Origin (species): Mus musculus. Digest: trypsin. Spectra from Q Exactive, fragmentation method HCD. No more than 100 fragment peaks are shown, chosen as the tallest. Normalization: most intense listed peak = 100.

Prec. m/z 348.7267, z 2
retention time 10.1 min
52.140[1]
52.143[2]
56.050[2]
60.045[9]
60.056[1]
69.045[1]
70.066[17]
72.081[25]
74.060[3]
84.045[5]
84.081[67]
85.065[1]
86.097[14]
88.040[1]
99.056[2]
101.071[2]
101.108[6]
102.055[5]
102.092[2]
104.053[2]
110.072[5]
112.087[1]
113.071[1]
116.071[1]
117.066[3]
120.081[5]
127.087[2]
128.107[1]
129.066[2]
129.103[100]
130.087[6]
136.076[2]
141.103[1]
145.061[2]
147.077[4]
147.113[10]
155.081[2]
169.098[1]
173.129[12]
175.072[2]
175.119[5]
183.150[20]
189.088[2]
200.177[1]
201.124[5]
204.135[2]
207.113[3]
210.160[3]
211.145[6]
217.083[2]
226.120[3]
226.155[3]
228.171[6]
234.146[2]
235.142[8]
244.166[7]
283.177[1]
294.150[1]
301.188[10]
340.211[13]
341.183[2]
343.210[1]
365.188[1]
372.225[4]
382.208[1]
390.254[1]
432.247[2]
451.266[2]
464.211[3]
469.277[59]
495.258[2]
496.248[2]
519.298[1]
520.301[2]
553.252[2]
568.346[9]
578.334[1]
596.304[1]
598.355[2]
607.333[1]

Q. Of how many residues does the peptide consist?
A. Its length is 7 residues.

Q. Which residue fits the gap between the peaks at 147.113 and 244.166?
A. The step is 97.053; proline (P) has residue mass 97.053 and matches it.

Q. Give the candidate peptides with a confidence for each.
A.
#1 KVPAGPK (prob. 99%)

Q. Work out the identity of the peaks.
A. 129.103 y1-H2O, 84.081 K-NH3 immonium, 469.277 y5, 72.081 V immonium, 70.066 P immonium, 340.211 precursor-NH3 2+, 301.188 y3, 147.113 y1, 568.346 y6, 235.142 y5 2+, 244.166 y2, 101.108 a1, 228.171 b2, 211.145 b2-NH3, 130.087 y1-NH3, 372.225 y4, 210.160 b2-H2O, 226.155 y2-H2O, 226.120 int. PAG, 200.177 a2, 283.177 y3-H2O

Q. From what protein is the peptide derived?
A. Large ribosomal subunit protein uL30 (Rpl7, P14148), residues 21 to 27.

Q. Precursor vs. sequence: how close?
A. By calculation the m/z is 348.7238, which means an error of +8.4 ppm.